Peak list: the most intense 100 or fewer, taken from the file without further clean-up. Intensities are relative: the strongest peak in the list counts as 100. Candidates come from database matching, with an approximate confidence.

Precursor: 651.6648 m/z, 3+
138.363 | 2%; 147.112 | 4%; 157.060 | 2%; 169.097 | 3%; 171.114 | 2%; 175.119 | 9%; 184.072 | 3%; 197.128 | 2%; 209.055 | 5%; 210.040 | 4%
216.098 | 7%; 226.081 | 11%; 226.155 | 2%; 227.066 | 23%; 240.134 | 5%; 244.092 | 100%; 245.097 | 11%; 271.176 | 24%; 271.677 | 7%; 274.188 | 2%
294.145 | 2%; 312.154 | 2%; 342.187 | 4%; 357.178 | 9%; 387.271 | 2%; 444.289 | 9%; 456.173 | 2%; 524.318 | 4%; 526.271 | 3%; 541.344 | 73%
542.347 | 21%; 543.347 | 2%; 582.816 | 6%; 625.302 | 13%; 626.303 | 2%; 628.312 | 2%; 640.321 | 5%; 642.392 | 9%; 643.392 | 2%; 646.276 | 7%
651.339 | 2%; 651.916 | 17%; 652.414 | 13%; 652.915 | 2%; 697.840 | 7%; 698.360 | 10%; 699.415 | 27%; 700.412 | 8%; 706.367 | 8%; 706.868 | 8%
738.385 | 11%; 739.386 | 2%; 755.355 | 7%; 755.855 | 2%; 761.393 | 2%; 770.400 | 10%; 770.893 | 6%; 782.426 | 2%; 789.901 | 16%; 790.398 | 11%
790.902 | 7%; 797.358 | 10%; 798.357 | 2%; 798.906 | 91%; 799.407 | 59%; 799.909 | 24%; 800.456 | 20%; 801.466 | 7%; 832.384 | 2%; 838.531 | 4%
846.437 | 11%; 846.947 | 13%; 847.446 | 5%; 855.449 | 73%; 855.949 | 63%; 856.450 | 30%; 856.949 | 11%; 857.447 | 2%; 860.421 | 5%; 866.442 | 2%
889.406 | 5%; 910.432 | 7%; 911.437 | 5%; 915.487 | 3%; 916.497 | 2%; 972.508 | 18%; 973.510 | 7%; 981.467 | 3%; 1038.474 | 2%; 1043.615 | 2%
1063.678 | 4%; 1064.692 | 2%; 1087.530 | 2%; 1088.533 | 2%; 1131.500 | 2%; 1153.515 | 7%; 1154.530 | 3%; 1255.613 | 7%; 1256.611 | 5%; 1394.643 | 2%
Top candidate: DQLGQRPADGDTGTPGLVR - 0.99
PTMs: none | Formula: C80H133N27O30 | Calculated mass: 1951.9712 Da | Mass error: +0.7 ppm | Share of listed intensity explained: 84% | Residues the ladder does not order: D1-Q2, P7-A8
Marked peaks: y1 (175.119); y2 (274.188); y3 (387.271); y4 (444.289); y5 (541.344); y5 2+ (271.176); y6 (642.392); y7 (699.415); y8 (800.456); y9 (915.487); y10 (972.508); y11 (1087.530); y13 (1255.613); y13 2+ (628.312); y14 2+ (706.367); y15 2+ (770.400); y16 2+ (798.906); y17 2+ (855.449); b2 (244.092); b3 (357.178); b6 (698.360); b8 (866.442); b9 (981.467); b10 (1038.474); b11 (1153.515); b15 2+ (755.355); y5-NH3 (524.318); y14-NH3 2+ (697.840); y15-H2O 2+ (761.393); y16-H2O 2+ (789.901); y17-H2O 2+ (846.437); y17-NH3 2+ (846.947); b2-H2O (226.081); b2-NH3 (227.066); b14-H2O (1394.643); a2 (216.098); internal-PA (169.097); internal-LG (171.114); internal-GQR (342.187); internal-PADGD (456.173); b2 isotope (245.097); y5 2+ isotope (271.677); y5 isotope (542.347); y5 2nd isotope (543.347); y6 isotope (643.392); y7 isotope (700.412); y14 2+ isotope (706.868); b15 2+ isotope (755.855); y16-H2O 2+ isotope (790.398); y16-H2O 2+ 2nd isotope (790.902); y16 2+ isotope (799.407); y16 2+ 2nd isotope (799.909); y8 isotope (801.466); y17-NH3 2+ isotope (847.446); y17 2+ isotope (855.949); y17 2+ 2nd isotope (856.450); y17 2+ 3rd isotope (856.949); y9 isotope (916.497); y10 isotope (973.510); y11 isotope (1088.533); y13 isotope (1256.611)

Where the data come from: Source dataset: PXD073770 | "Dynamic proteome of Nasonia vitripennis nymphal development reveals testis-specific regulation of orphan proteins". The specimen is from Nasonia vitripennis. Digestion of the proteins employed trypsin. The data come from Q Exactive HF.